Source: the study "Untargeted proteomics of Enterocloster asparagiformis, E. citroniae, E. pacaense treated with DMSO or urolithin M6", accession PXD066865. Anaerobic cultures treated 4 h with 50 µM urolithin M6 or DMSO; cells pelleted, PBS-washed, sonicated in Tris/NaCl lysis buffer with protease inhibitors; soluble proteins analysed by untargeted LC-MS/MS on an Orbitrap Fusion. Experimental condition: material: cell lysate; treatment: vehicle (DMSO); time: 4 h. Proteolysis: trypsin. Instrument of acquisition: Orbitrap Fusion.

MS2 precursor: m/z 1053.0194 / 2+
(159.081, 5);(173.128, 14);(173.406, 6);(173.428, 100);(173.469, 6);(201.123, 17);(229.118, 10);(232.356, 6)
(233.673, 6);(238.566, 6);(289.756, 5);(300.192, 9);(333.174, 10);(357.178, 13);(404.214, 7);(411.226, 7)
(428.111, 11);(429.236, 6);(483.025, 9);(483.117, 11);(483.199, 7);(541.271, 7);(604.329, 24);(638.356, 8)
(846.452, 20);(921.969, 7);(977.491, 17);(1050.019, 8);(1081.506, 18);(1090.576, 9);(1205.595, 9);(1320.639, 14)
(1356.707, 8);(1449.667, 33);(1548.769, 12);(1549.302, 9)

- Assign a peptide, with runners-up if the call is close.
  TVVEQVEDDIMEISLADAK [99%]

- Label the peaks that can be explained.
  y3 (333.174) | y4 (404.214) | y6 (604.329) | y8 (846.452) | y9 (977.491) | y10 (1090.576) | y11 (1205.595) | y12 (1320.639) | y13 (1449.667) | y14 (1548.769) | b2 (201.123) | b3 (300.192) | b4 (429.236) | b4-18 (411.226) | b6-18 (638.356) | a2 (173.128) | int. VE (229.118) | int. VEQ (357.178)

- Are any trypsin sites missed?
  No, none.